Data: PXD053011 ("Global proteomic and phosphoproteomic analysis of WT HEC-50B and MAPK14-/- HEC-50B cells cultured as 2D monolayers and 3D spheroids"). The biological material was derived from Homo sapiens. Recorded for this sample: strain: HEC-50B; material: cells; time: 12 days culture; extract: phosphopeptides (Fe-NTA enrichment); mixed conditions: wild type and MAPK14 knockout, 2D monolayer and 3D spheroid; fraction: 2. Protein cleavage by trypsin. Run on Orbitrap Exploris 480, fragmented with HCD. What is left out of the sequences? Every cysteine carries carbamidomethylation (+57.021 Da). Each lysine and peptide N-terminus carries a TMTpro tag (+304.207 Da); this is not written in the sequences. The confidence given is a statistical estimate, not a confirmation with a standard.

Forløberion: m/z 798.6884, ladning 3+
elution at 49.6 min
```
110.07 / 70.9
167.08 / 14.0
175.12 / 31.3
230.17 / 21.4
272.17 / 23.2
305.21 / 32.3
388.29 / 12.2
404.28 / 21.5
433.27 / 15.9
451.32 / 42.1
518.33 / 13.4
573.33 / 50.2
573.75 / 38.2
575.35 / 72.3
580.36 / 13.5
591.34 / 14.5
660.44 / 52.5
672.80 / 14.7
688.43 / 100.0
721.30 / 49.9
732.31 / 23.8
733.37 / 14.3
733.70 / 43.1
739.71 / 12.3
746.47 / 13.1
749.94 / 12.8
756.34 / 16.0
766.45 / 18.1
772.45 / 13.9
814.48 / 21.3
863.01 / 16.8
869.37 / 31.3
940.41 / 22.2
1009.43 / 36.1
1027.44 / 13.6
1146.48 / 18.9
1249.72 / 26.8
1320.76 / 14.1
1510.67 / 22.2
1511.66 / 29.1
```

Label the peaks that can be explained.
y1 = 175.12, y5 = 732.31, y6 = 869.37, y7 = 940.41, b1 = 404.28, b2 = 518.33, b3 = 575.35, b4 = 688.43, y8-H3PO4 = 1009.43, y9-H3PO4 = 1146.48, y9-H3PO4^2 = 573.75, y11-H3PO4^2 = 672.80, a4 = 660.44, imm H = 110.07, intact tag = 305.21

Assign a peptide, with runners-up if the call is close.
VNGLPS(+79.97)PTHS(+79.97)AHCSFYR (highly likely, 95%)